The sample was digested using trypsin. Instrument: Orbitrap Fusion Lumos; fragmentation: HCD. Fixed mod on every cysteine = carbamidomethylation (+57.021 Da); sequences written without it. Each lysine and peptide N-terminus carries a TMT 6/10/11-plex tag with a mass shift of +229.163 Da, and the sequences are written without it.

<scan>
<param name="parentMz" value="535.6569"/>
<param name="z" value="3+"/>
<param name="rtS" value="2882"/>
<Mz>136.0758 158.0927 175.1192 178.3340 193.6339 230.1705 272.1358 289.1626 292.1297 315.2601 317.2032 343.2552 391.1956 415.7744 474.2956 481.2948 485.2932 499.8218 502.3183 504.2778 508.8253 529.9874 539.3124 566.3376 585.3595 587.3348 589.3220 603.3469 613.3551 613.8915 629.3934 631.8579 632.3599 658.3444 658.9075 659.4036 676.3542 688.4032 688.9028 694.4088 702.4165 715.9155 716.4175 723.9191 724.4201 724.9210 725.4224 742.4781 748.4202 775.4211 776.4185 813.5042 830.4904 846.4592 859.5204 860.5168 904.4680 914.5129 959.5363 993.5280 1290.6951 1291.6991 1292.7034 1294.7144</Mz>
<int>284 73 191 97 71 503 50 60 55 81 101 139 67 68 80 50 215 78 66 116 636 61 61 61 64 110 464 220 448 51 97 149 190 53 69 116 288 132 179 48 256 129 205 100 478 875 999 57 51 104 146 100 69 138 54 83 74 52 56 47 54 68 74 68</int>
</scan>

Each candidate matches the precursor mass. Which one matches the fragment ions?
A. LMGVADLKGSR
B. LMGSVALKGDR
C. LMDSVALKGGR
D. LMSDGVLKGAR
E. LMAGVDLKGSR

Answer: C
Matched b and y ions stand at 6 for A, 6 for B, 14 for C, 7 for D and 7 for E.

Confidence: confident
Peaks accounted for: y1 +R at 175.1192, y3 +GG at 289.1626, y6²⁺ +ALK at 415.7744, y8²⁺ +SV at 508.8253, y9²⁺ +D at 566.3376, y10²⁺ +M at 631.8579, b1 +L at 343.2552, b2 +M at 474.2956, b3 +D at 589.3220, b4 +S at 676.3542, b5 +V at 775.4211, b6 +A at 846.4592, b7 +L at 959.5363, b8²⁺ +K at 658.9075, y1-NH3 at 158.0927, y3-NH3 at 272.1358, y4-NH3 at 629.3934, y5-NH3 at 742.4781, y8-H2O²⁺ at 499.8218, b4-H2O at 658.3444, a1 at 315.2601, tag ion at 230.1705, y10²⁺ iso1 at 632.3599